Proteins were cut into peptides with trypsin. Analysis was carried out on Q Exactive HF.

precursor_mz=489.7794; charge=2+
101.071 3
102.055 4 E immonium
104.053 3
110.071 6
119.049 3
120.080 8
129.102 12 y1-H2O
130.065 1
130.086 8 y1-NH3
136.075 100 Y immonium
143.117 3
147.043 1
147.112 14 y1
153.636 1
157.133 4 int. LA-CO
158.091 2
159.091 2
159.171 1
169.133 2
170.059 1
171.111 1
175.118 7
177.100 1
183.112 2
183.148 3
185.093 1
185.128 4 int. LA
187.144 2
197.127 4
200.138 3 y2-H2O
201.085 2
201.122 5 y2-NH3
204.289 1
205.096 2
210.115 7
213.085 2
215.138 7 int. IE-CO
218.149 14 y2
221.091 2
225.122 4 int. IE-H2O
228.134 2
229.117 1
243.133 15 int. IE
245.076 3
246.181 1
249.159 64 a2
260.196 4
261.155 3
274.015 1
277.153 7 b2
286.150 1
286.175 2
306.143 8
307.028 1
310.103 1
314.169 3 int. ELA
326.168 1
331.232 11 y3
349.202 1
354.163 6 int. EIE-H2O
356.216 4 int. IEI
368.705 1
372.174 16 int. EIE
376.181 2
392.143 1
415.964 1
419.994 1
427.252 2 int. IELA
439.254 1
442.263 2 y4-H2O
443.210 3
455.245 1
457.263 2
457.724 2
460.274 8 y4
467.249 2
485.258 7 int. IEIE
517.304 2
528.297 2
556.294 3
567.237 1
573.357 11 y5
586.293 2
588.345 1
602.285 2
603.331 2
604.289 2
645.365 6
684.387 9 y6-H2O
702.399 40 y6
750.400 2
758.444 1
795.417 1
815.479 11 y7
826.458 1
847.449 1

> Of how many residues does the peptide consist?
Its length is 8 residues.

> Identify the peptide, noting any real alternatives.
YIEIELAK (0.99)

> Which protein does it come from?
Nesprin-1-like (LOC116308019, A0A6P8J3K3, Actinia tenebrosa), residues 11881 to 11888.

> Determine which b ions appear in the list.
b2.